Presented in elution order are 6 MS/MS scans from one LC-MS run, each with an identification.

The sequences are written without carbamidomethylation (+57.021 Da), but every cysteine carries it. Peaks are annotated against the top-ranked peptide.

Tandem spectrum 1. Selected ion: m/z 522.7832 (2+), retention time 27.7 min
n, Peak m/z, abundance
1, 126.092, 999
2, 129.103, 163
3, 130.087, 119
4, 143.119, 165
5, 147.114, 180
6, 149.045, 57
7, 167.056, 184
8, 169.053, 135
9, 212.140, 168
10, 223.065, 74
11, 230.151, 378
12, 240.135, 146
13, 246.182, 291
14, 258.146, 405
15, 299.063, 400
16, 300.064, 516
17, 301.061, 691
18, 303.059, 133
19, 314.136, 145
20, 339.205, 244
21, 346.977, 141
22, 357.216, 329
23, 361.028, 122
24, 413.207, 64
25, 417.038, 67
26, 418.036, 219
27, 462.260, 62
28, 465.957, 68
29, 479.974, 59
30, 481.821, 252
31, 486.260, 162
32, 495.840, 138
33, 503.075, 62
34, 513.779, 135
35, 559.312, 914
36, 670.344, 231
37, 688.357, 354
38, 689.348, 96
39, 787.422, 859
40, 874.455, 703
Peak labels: y1+ +K at 147.114, y2+ +V at 246.182, y4+ +SE at 462.260, y5+ +P at 559.312, y6+ +E at 688.357, y7+ +V at 787.422, y8+ +S at 874.455, b2+ +[+42.0106]-KS at 258.146, b3+ +V at 357.216, b4+ +E at 486.260, b6+ +PS at 670.344, y1-H2O+ at 129.103, y1-NH3+ at 130.087, b2-H2O+ at 240.135, b3-H2O+ at 339.205, a1+ at 143.119, a2+ at 230.151, prec-H2O++ at 513.779, EPS internal at 314.136, SVEP internal at 413.207
Rank 1: [+42.0106]-KSVEPSEVK (98%)
Theoretical neutral mass: 1043.5499 Da
Backbone bonds with an ion: 8 of 8
From protein: Serine/Arginine-related protein 53 (RSRC1, Q96IZ7)

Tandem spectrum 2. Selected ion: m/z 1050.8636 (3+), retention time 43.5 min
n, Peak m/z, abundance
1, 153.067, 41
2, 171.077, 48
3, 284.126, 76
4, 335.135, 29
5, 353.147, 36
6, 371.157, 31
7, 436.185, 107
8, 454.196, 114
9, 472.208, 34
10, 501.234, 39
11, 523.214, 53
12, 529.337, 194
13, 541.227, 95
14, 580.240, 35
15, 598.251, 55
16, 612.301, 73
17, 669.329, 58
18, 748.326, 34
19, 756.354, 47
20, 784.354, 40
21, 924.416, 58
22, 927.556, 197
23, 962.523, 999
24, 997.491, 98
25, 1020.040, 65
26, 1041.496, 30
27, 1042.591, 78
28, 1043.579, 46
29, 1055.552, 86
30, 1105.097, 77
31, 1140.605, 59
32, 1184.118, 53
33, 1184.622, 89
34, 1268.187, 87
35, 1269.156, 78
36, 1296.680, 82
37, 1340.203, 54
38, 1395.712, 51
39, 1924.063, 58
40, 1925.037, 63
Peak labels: y5+ at 529.337, y9+ at 927.556, y10+ +D at 1042.591, y18+ at 1924.063, y18++ at 962.523, y19++ +D at 1020.040, y20++ +A at 1055.552, y21++ +V at 1105.097, y22++ +A at 1140.605, y23++ +S at 1184.118, y25++ +PA at 1268.187, y26++ +G at 1296.680, y27++ +S at 1340.203, b3+ +[-17.0265]-QAT at 284.126, b4+ +S at 371.157, b5+ +T at 472.208, b9+ at 784.354, b12+ +SAV at 1041.496, b4-H2O+ at 353.147, b5-H2O+ at 454.196, b6-H2O+ at 541.227, b7-H2O+ at 598.251, b11-H2O+ at 924.416, a9+ at 756.354, y23++ isotope at 1184.622
Rank 1: [-17.0265]-QATSTSGPASAVADPPSTEKEIDPTSIPTAIK (90%)
Theoretical neutral mass: 3149.5616 Da
Backbone bonds with an ion: 14 of 31
From protein: Serine/Arginine-related protein 53 (RSRC1, Q96IZ7)

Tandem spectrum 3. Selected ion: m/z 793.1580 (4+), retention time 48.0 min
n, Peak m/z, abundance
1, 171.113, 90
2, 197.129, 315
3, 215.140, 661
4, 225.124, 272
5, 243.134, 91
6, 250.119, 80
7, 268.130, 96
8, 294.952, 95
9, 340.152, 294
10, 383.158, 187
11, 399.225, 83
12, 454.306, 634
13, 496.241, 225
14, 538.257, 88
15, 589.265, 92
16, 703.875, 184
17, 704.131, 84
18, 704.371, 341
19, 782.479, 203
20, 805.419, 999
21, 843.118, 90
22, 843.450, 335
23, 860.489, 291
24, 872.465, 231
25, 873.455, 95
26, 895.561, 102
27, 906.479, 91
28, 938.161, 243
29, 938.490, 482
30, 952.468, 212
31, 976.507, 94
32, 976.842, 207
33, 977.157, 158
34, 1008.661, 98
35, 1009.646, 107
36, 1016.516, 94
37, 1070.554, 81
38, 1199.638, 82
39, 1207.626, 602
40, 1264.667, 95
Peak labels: y7+ at 860.489, y16++ at 952.468, y17++ +K at 1016.516, y21++ at 1207.626, y21+++ at 805.419, y22+++ +I at 843.118, y25+++ +PTS at 938.161, y25++++ at 703.875, y26+++ +D at 976.507, b2+ +EI at 243.134, b2-H2O+ at 225.124, b3-H2O+ at 340.152, b5-H2O+ at 538.257, a2+ at 215.140, PTSI internal at 399.225, y25++++ isotope at 704.131, y25+++ isotope at 938.490, y26+++ isotope at 976.842
Rank 1: EIDPTSIPTAIKYQDDNSLAHPNLFIEK (90%)
Theoretical neutral mass: 3168.5979 Da
Backbone bonds with an ion: 7 of 27
From protein: Serine/Arginine-related protein 53 (RSRC1, Q96IZ7)

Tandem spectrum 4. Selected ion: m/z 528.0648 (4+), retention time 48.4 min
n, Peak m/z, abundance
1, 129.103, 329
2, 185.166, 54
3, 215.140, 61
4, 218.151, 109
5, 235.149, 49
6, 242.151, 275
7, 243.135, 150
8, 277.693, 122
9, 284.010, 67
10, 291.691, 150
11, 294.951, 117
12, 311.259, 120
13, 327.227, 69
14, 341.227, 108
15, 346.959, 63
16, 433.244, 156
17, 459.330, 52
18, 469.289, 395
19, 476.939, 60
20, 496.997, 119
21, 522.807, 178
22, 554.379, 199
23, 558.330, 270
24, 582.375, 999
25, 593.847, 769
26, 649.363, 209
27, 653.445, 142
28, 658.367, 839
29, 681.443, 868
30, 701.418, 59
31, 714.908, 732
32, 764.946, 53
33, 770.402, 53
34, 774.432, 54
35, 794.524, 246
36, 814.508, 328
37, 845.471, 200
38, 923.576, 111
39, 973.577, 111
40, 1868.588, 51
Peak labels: y2+ +AK at 218.151, y4+ +LK at 459.330, y7+ +DEA at 774.432, y8+ +A at 845.471, y9+ +K at 973.577, y10++ +A at 522.807, y11++ +A at 558.330, y12++ +A at 593.847, y13++ +E at 658.367, y14++ +L at 714.908, y14+++ at 476.939, b3+ +ARL at 341.227, b4+ +Q at 469.289, b4++ at 235.149, b5+ +L at 582.375, b5++ at 291.691, b6+ +V at 681.443, b7+ +L at 794.524, b8+ +E at 923.576, y1-H2O+ at 129.103, y13-H2O++ at 649.363, a5+ at 554.379, a6+ at 653.445, LE-CO internal at 215.140, LQ internal at 242.151, LE internal at 243.135
Rank 1: ARLQLVLEAAAKADEALKAK (99%)
Theoretical neutral mass: 2108.2317 Da
Backbone bonds with an ion: 13 of 19
From protein: Serine/Arginine-related protein 53 (RSRC1, Q96IZ7)

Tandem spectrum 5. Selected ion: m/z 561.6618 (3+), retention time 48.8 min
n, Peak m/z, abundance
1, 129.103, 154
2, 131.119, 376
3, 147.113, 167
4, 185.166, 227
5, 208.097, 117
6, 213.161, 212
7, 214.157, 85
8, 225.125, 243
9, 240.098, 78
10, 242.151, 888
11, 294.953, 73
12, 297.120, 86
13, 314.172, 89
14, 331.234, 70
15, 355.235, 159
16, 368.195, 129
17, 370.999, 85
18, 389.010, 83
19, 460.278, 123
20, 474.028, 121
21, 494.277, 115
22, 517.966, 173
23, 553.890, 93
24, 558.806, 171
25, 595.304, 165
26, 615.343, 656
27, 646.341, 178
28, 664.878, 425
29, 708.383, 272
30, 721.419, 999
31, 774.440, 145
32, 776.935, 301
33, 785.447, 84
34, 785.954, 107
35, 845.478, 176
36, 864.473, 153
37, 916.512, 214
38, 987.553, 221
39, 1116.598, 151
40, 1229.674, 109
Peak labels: y1+ +K at 147.113, y3+ +AL at 331.234, y4+ +E at 460.278, y6+ +AD at 646.341, y7+ +K at 774.440, y8+ +A at 845.478, y9+ +A at 916.512, y10+ +A at 987.553, y10++ at 494.277, y11+ +E at 1116.598, y11++ at 558.806, y12+ +L at 1229.674, y12++ at 615.343, y13++ +V at 664.878, y14++ +L at 721.419, y15++ +Q at 785.447, b2+ +LQ at 242.151, b3+ +L at 355.235, y1-H2O+ at 129.103, y15-NH3++ at 776.935, b2-NH3+ at 225.125, a2+ at 214.157, LV-CO internal at 185.166, LV internal at 213.161, LEA internal at 314.172, y15++ isotope at 785.954
Rank 1: LQLVLEAAAKADEALK (99%)
Theoretical neutral mass: 1681.9614 Da
Backbone bonds with an ion: 13 of 15
From protein: Serine/Arginine-related protein 53 (RSRC1, Q96IZ7)

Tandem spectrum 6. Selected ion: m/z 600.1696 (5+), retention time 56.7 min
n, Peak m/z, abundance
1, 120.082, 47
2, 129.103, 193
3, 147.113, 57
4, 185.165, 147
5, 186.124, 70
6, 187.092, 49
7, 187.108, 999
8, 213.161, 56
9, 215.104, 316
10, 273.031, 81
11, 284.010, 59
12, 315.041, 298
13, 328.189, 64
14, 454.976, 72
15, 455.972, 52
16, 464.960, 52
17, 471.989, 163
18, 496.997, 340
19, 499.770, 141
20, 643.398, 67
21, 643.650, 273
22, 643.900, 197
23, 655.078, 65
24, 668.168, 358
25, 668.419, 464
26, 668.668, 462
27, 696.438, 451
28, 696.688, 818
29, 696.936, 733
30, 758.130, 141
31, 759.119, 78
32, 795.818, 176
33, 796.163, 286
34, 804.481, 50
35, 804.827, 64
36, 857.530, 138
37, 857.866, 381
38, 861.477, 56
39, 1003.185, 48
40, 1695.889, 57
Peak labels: y1+ +K at 147.113, y7+ at 861.477, y8++ +H at 499.770, y18+++ at 758.130, y19+++ +I at 795.818, y21+++ +GK at 857.530, b2+ +DV at 215.104, b3+ +I at 328.189, y1-H2O+ at 129.103, a2+ at 187.108, imm F at 120.082, y21+++ isotope at 857.866
Rank 1: DVIVGKIYFLLVRIKIKHMEIDIIK (90%)
Theoretical neutral mass: 2995.8024 Da
Backbone bonds with an ion: 8 of 24
From protein: Vacuolar protein sorting-associated protein 26B (VPS26B, Q4G0F5)

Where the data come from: Sample from Homo sapiens. For digestion, trypsin was used. Fragmentation mode: HCD.